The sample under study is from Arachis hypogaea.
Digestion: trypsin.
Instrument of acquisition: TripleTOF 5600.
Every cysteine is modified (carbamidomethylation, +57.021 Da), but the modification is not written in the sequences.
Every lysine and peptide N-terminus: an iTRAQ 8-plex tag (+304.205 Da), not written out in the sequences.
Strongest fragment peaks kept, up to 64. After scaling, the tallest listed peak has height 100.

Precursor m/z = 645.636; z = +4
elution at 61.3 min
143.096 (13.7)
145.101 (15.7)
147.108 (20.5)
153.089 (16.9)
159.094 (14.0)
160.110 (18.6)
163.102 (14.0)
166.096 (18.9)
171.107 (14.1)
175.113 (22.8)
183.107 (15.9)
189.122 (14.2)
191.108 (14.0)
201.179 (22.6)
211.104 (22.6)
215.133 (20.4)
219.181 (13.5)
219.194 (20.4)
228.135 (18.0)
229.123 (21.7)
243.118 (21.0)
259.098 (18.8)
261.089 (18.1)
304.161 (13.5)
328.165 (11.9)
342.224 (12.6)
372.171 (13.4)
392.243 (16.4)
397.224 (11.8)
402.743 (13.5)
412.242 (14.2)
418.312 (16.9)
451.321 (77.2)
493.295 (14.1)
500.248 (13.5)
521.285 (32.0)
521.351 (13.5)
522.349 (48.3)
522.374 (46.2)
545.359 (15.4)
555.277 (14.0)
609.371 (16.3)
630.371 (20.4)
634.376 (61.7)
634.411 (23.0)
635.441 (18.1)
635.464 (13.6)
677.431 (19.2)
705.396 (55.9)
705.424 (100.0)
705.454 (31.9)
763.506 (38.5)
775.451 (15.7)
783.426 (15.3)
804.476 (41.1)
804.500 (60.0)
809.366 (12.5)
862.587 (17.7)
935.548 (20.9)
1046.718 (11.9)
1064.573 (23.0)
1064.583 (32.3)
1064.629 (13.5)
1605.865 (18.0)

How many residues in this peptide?
18 residues long.

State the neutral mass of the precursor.
2578.515 Da, where the mass equals 4 times (m/z − 1.00728).

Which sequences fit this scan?
SELAVMELEVQALVQLAK
Confidence: 99%
Other possibilities: none

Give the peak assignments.
451.321,y1
522.349,y2
635.441,y3
763.506,y4
392.243,b1
521.285,b2
634.376,b3
705.396,b4
804.476,b5
1064.573,b7
493.295,a2

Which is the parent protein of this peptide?
AMP-activated protein kinase glycogen-binding domain-containing protein (Ahy_B03g063002, A0A444ZWF1), residues 154 to 171.